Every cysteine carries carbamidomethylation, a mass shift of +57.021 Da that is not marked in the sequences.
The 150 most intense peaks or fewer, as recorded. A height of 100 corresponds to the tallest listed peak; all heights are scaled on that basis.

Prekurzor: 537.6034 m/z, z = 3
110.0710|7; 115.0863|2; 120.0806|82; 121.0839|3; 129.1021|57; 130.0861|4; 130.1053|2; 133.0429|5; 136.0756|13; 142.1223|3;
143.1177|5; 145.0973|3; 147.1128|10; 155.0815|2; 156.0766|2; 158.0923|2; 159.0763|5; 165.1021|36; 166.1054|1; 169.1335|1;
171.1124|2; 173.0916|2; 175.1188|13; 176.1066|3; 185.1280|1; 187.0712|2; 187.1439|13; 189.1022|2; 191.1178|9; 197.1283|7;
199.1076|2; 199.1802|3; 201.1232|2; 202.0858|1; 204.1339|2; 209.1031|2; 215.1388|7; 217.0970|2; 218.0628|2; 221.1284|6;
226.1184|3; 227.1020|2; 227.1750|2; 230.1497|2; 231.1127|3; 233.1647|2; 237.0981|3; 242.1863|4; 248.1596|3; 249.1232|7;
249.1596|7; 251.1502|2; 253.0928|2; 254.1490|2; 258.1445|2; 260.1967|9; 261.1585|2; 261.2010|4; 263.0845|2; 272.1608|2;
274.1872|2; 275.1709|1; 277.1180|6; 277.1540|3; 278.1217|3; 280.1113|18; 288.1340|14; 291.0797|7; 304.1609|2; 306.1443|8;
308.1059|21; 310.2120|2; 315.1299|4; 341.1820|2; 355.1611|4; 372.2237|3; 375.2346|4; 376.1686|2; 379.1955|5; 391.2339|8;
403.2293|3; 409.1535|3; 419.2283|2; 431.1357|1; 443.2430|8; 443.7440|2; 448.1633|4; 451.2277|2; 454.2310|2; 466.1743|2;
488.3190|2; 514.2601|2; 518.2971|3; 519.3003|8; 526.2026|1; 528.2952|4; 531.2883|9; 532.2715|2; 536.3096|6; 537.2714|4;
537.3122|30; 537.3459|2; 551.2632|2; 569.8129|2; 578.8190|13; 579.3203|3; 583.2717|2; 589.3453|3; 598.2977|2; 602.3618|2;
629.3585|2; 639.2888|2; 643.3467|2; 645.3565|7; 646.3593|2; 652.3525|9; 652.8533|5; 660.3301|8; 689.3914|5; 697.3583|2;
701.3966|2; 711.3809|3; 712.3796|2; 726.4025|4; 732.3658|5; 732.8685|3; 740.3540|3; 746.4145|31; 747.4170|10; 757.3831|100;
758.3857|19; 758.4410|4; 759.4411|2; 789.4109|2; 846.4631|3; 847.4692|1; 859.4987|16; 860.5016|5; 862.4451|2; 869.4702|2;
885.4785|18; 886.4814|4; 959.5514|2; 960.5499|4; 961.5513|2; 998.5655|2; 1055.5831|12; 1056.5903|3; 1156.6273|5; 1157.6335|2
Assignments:
* 120.0806 = imm F
* 121.0839 = imm F 13C
* 133.0429 = imm C(cam)
* 143.1177 = int GL-CO
* 158.0923 = y1-NH3+
* 159.0763 = int TG
* 171.1124 = int GL
* 175.1188 = y1+
* 199.1076 = int PE-CO
* 221.1284 = int FT-CO
* 227.1020 = int PE
* 231.1127 = int FT-H2O
* 242.1863 = int LK
* 249.1232 = int FT
* 254.1490 = int TGL-H2O
* 272.1608 = int TGL
* 280.1113 = a2+
* 288.1340 = int FTG-H2O
* 304.1609 = y2+
* 306.1443 = int FTG
* 308.1059 = b2+
* 355.1611 = int PEQ
* 379.1955 = y6++
* 403.2293 = y3+
* 409.1535 = int CFT
* 419.2283 = int FTGL
* 443.2430 = y7++
* 443.7440 = y7++ 13C
* 454.2310 = int PEQV
* 466.1743 = int CFTG
* 514.2601 = y4-NH3+
* 528.2952 = y9++
* 531.2883 = y4+
* 569.8129 = y10-H2O++
* 578.8190 = y10++
* 579.3203 = y10++ 13C
* 583.2717 = int PEQVE
* 643.3467 = y11-H2O++
* 652.3525 = y11++
* 652.8533 = y11++ 13C
* 660.3301 = y5+
* 732.3658 = y12++
* 732.8685 = y12++ 13C
* 740.3540 = y6-NH3+
* 757.3831 = y6+
* 758.3857 = y6+ 13C
* 885.4785 = y7+
* 886.4814 = y7+ 13C
* 998.5655 = y8+
* 1055.5831 = y9+
* 1056.5903 = y9+ 13C
* 1156.6273 = y10+
* 1157.6335 = y10+ 13C
Peptide candidates:
- FCFTGLKPEQVER: 0.99
Molecular formula: C72H111N19O21S | Calculated monoisotopic mass: 1609.7923 Da | Precursor mass error: -2.4 ppm | Explained intensity: 49% | Bond coverage: 12 of 12 | Taxon: Homo sapiens | Observed mass: 1609.788 Da

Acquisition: Species of origin: Homo sapiens. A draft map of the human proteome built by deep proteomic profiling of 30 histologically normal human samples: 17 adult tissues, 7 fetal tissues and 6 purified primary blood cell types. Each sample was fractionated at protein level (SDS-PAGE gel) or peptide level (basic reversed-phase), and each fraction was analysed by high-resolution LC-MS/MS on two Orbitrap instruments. Sample details: clinical group: histologically normal; time: adult; material: frontal cortex; extract: basic reversed-phase peptide fractionation; method: basic reversed-phase fractionation, LTQ Orbitrap Elite; fraction: 18. Note that fragmentation was by HCD.